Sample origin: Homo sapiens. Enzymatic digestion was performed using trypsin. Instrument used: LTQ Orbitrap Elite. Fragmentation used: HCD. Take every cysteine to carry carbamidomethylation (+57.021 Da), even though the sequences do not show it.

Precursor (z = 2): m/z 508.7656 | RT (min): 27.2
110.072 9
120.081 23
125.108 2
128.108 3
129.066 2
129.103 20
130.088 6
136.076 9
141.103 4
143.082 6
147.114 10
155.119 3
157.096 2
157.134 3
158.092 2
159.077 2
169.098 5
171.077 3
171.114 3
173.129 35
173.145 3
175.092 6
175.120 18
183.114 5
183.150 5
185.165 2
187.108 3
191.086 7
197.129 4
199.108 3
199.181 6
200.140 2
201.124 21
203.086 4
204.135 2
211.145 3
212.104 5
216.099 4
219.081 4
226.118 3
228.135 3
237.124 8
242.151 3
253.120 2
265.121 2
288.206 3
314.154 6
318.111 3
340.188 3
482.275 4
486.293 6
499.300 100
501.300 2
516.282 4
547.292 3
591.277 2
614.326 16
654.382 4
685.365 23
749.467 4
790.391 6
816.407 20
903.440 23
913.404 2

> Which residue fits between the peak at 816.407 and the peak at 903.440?
Gap: 87.033 | Match: serine (S) | Residue mass: 87.032

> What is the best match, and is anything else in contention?
LSMADPNIR, very high

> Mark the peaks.
y1 = 175.12, y2 = 288.21, y4 = 499.30, y5 = 614.33, y6 = 685.37, y7 = 816.41, y8 = 903.44, b2 = 201.12, y1-NH3 = 158.09, y4-NH3 = 482.28, b2-H2O = 183.11, b3-H2O = 314.15, a2 = 173.13, internal MA-CO = 175.09, internal SM-CO = 191.09, internal NI-CO = 200.14, internal MA = 203.09, internal PN = 212.10, internal SM = 219.08, internal NI = 228.14, internal MAD = 318.11

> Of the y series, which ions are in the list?
y1, y2, y4, y5, y6, y7 and y8.